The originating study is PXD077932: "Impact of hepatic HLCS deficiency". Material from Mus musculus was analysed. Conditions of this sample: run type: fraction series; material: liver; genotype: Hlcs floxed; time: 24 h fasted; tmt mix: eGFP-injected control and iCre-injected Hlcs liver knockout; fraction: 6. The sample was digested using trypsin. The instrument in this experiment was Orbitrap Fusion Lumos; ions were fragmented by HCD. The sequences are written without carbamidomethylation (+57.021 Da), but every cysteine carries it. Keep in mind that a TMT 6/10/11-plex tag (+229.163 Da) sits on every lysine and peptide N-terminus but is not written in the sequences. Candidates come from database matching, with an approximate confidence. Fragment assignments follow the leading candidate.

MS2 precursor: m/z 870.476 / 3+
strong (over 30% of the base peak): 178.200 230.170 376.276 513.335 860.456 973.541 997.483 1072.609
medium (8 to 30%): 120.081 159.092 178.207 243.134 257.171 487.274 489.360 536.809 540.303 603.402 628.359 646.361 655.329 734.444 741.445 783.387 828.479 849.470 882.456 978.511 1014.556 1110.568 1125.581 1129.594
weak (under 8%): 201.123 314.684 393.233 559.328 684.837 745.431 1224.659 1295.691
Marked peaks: imm. F at 120.08 | LS internal at 201.12 | whole tag at 230.17 | IE internal at 243.13 | y1+ at 376.28 | y2+ at 489.36 | b3+ at 559.33 | y3+ at 603.40 | b4+ at 646.36 | y4+ at 734.44 | b5+ at 745.43 | y5+ at 849.47 | b6+ at 860.46 | b7+ at 973.54 | y6+ at 978.51 | b8+ at 1072.61 | y7+ at 1125.58 | y8+ at 1224.66 | y9+ at 1295.69
Assignment: ELSSVDLVIEAVFEDMNLK (very strong)
Elemental formula: C111[13C]8H195N23[15N]2O37S
Theoretical neutral mass: 2608.4076 Da
Matched intensity: 56%
From protein: Peroxisomal bifunctional enzyme (Ehhadh, Q9DBM2)
Residues: 366-384
Organism: Mus musculus
Precursor neutral mass: 2608.406 Da
Order not shown by the fragments: E1-S3, I9-E10
Probable second peptide in the scan: YFDQVDISNGLDWSLDHK/3 at m/z 870.78, with y2+ at 513.34 | b2+ at 540.30 | y3+ at 628.36 | b3+ at 655.33 | y4+ at 741.45 | b4+ at 783.39 | y5+ at 828.48 | b5+ at 882.46 | b6+ at 997.48 | y6+ at 1014.56 | b7+ at 1110.57